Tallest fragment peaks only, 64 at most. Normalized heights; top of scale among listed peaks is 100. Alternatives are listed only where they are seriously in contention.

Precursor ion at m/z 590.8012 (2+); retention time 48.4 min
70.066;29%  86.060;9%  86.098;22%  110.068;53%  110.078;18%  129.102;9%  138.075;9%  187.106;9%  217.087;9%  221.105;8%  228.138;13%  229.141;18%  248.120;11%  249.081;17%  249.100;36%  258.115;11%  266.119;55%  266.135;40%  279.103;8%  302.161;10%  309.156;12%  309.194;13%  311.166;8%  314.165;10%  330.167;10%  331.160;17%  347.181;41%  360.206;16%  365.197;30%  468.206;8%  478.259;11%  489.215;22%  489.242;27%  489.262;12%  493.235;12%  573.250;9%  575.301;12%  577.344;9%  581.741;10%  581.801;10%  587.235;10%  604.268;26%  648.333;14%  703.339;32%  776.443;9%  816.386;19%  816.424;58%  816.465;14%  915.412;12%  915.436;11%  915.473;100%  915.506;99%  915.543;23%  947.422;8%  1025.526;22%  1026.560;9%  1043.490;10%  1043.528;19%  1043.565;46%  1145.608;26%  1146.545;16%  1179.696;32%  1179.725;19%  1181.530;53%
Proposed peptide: HQVIVDEQGR [0.99]
Elemental formula: C49H81N17O17; Mass error: -10.0 ppm; Intensity explained: 46%; Backbone bonds with an ion: 7 of 9; Taxon: Limosilactobacillus reuteri; Order taken from the database: Q8-R10
Ions assigned: y3 (360.206) | y4 (489.242) | y5 (604.268) | y6 (703.339) | y7 (816.424) | y8 (915.506) | y9 (1043.565) | b2 (266.119) | b3 (365.197) | b4 (478.259) | b5 (577.344) | y5-NH3 (587.235) | y9-H2O (1025.526) | y9-NH3 (1026.560) | b2-H2O (248.120) | b2-NH3 (249.100) | b3-H2O (347.181) | a1 (110.068) | prec-H2O++ (581.801) | int QV (228.138) | imm. L/I (86.098)

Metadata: Sample conditions: organism: Lactobacillus reuteri; strain: ATCC 23272; material: cell pellet; time: 60 h growth; medium: MRS broth, anaerobic. Cleavage enzyme: trypsin. Acquired on TripleTOF 5600.